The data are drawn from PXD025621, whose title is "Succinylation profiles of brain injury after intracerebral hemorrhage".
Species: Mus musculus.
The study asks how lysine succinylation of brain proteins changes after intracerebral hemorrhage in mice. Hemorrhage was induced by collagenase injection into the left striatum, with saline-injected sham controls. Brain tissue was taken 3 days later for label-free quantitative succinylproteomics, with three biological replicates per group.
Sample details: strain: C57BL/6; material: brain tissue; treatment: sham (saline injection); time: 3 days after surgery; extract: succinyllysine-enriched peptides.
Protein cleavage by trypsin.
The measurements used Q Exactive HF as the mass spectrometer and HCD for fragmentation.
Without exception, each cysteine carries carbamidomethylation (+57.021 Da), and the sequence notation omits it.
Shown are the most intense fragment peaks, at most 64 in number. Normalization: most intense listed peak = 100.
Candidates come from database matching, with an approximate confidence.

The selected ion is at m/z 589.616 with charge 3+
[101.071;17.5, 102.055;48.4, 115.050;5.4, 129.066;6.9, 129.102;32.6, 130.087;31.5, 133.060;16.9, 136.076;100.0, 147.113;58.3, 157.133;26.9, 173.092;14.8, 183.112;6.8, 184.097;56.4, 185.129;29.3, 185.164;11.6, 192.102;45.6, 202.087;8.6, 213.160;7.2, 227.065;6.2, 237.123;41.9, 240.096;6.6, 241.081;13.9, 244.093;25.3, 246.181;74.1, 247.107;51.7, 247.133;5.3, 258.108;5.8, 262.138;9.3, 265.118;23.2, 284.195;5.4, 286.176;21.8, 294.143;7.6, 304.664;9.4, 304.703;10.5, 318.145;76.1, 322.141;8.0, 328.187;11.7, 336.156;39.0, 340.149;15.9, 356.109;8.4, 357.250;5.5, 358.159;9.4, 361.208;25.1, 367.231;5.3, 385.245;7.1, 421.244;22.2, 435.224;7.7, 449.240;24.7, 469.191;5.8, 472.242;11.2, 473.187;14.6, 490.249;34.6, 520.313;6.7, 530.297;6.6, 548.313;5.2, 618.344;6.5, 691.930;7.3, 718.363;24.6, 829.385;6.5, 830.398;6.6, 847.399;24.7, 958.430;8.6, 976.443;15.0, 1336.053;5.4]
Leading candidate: YTALVDQEEK(succ)EDVK (confident, 99%)
Elemental formula: C76H119N17O31 | Calculated mass: 1765.8258 Da | Bonds covered: 11 of 13 | Protein match: ATP synthase peripheral stalk subunit d, mitochondrial (Atp5pd, Q9DCX2) | Position in protein: 86-99 | Protein's organism: Mus musculus
Peak identities: {"136.08": "immonium Y", "318.15": "b3-H2O", "246.18": "y2", "147.11": "y1", "247.11": "b2-H2O", "102.06": "immonium E", "237.12": "a2", "336.16": "b3", "490.25": "y4", "129.10": "y1-H2O", "130.09": "y1-NH3", "185.13": "internal AL", "157.13": "internal AL-CO", "244.09": "internal DQ", "361.21": "y3", "847.40": "y6", "449.24": "b4", "718.36": "y5", "265.12": "b2", "421.24": "a4", "286.18": "internal TAL", "101.07": "immonium Q", "340.15": "internal EK(succ)-H2O", "976.44": "y7", "173.09": "internal TA", "473.19": "internal K(succ)ED", "328.19": "internal LVD", "185.16": "internal LV-CO", "472.24": "y4-H2O", "358.16": "internal EK(succ)", "958.43": "y7-H2O", "213.16": "internal LV", "385.25": "internal TALV", "520.31": "a5", "240.10": "internal QE-H2O", "530.30": "b5-H2O", "829.39": "y6-H2O", "258.11": "internal QE", "284.20": "internal ALV", "548.31": "b5"}